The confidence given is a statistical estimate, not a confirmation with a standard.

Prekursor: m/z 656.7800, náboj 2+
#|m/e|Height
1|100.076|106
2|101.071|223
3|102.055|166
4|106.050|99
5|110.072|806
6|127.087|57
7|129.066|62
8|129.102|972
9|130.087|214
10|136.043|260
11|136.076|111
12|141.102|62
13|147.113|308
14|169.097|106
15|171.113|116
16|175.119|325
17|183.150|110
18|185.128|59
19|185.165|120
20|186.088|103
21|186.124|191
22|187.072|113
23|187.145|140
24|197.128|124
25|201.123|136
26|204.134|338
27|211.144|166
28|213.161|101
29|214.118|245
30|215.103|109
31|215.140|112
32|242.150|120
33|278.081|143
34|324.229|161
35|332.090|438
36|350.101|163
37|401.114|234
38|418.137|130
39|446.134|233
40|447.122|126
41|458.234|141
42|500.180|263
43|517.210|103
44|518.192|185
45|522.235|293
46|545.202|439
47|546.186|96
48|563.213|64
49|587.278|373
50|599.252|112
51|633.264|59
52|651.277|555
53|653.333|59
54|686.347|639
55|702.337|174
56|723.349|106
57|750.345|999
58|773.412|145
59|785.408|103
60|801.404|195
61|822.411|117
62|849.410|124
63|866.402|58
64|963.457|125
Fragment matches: y1 at 175.12 | y4 at 522.24 | y5 at 651.28 | y6 at 750.35 | y7 at 849.41 | y8 at 963.46 | b2 at 187.07 | b3 at 350.10 | b5 at 563.21 | y4-CH4SO at 458.23 | y5-CH4SO at 587.28 | y5-H2O at 633.26 | y6-CH4SO at 686.35 | b3-H2O at 332.09 | b4-H2O at 446.13 | b4-NH3 at 447.12 | b5-H2O at 545.20 | b5-NH3 at 546.19 | a1 at 102.06
Leading candidate: EGM[Dioxidation]NVVEAM[Oxidation]ER, 90%
Mods: dioxidation on M3 and oxidation on M9
Elemental formula: C50H85N15O22S2
Calculated monoisotopic mass: 1311.5435 Da
Error: +1.5 ppm
Cleavages seen: 7 of 10
Observed mass: 1311.545 Da
Residues the ladder does not order: E1-G2, A8-E10

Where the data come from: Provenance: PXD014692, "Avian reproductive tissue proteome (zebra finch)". In terms of species, the sample is from Taeniopygia guttata. Sample details: run type: fraction series; extract: RIPA buffer protein extract, SDS-PAGE in-gel tryptic digest. Enzyme: trypsin. Setup: Q Exactive, HCD.